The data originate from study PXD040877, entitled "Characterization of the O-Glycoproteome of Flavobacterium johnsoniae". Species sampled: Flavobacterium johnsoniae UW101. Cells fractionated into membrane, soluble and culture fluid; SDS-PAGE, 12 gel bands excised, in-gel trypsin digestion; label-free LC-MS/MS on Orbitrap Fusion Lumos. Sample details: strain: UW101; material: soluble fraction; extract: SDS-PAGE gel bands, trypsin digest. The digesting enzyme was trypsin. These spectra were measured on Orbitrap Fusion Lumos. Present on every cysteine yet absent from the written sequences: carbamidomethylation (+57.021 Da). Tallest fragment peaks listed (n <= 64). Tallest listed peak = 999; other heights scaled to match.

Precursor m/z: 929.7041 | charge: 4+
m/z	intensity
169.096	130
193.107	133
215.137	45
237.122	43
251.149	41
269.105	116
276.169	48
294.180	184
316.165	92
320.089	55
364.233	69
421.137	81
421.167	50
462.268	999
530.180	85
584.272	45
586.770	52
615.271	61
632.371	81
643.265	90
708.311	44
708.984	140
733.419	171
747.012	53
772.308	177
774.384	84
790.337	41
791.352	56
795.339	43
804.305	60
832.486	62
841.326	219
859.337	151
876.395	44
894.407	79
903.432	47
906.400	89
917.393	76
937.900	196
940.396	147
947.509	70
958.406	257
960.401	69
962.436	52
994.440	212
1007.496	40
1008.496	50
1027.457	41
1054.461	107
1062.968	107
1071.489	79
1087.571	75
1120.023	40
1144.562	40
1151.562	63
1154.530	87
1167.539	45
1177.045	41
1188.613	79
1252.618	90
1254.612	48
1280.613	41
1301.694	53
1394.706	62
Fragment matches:
294.180: y2 +FK
462.268: y4 +PA
632.371: y6 +GI
733.419: y7 +T
832.486: y8 +V
947.509: y9 +D
1151.562: y11 +GM(+15.99)
1252.618: y12 +T
269.105: b2 +HM
530.180: b4 +M(+15.99)N
643.265: b5 +L
772.308: b6 +E
859.337: b7 +S
958.406: b8 +V
1071.489: b9 +I
586.770: b10(2+) +T
937.900: b16(2+)
994.440: b17(2+) +I
1062.968: b18(2+) +H
708.984: b18(3+)
276.169: y2-18
1087.571: y11-64
1188.613: y12-64
1301.694: y13-64
708.311: b6-64
795.339: b7-64
841.326: b7-18
421.167: b7-18(2+)
894.407: b8-64
940.396: b8-18
1007.496: b9-64
1054.461: b9-17
1154.530: b10-18
1167.539: b20-17(2+)
615.271: a5
169.096: internal PA
215.137: internal IT
251.149: internal IH
316.165: internal PAF
320.089: internal GM(+15.99)D
364.233: internal IHL
421.137: internal TGM(+15.99)D
1008.496: b9-64 iso1
Best candidate: HMM(+15.99)NLESVITYEGTHDIHLLITGM(+15.99)DVTGIPAFK, probability 95%
Modifications: oxidation on M3 and oxidation on M24 | Error: -6.0 ppm | Bond coverage: 19 of 32 | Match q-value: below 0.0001 | Source protein: glutaryl-CoA dehydrogenase (ETF) (Fjoh_1290, A5FKE5) | Position in protein: 360-392 | Measured neutral mass: 3714.787 Da | Residues whose order the peaks leave open: H1-M2, M3-N4, Y11-D16, G23-M24, G28-I29, P30-A31, F32-K33